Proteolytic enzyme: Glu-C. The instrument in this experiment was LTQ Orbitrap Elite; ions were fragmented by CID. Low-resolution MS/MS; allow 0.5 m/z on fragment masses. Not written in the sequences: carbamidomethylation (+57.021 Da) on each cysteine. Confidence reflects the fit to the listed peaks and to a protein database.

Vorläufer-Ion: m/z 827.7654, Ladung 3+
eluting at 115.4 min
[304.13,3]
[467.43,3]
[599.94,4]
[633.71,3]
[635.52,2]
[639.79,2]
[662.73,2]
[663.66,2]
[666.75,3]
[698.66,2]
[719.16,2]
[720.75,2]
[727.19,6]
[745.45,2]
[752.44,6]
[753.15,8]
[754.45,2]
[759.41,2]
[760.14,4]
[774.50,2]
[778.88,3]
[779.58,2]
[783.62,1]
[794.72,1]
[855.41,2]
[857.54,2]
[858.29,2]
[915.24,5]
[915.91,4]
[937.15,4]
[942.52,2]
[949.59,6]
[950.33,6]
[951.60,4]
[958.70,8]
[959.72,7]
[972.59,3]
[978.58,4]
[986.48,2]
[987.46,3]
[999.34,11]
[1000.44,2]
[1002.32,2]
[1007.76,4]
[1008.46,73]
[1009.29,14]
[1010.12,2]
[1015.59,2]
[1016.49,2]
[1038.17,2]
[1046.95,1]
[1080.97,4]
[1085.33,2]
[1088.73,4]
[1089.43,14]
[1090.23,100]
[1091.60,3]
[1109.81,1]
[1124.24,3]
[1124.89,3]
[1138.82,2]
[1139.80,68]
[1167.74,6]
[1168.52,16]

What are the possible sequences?
FSAPWGIFKRAEIPIDSVYVGE
Chance of being right: 99%

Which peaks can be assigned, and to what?
1008.46 is b18++, 1089.43 is b19++, 999.34 is b18-H2O++, 958.70 is b17++, 752.44 is b13++, 915.24 is b16++, 1088.73 is y19++, 978.58 is y9, 304.13 is y3, 1124.24 is y20++, 1091.60 is y10, 759.41 is b7